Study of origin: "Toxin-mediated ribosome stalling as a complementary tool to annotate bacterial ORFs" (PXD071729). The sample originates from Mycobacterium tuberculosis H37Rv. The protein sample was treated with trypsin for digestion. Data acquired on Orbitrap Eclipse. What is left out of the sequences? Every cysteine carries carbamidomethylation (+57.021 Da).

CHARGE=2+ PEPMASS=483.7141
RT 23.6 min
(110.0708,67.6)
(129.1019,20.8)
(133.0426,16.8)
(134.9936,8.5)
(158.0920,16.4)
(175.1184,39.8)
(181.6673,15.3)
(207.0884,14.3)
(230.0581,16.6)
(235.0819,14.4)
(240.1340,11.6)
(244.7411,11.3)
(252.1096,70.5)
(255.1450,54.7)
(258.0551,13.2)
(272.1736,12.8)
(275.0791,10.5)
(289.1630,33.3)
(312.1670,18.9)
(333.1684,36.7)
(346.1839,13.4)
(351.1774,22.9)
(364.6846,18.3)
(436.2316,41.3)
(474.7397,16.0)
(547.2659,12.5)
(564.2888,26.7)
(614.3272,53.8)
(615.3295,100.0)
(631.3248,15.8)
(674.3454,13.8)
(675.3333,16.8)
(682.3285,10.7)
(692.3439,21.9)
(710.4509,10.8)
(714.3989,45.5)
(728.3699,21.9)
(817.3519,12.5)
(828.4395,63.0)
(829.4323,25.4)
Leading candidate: CNQQFGGR
Assignment confidence: 99%
Mods: only the fixed ones | Formula: C38H59N15O13S | Calculated mass: 965.4137 Da | Error: -0.1 ppm | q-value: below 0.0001 | From protein: Trehalose-binding lipoprotein LpqY (lpqY, P9WGU9) | Position in protein: 54-61 | Neutral mass: 965.414 Da | Order not shown by the fragments: C1-N2
Annotated peaks: 175.1184 [y1]; 289.1630 [y3]; 436.2316 [y4]; 564.2888 [y5]; 692.3439 [y6]; 275.0791 [b2]; 158.0920 [y1-NH3]; 547.2659 [y5-NH3]; 675.3333 [y6-NH3]; 258.0551 [b2-NH3]; 133.0426 [a1]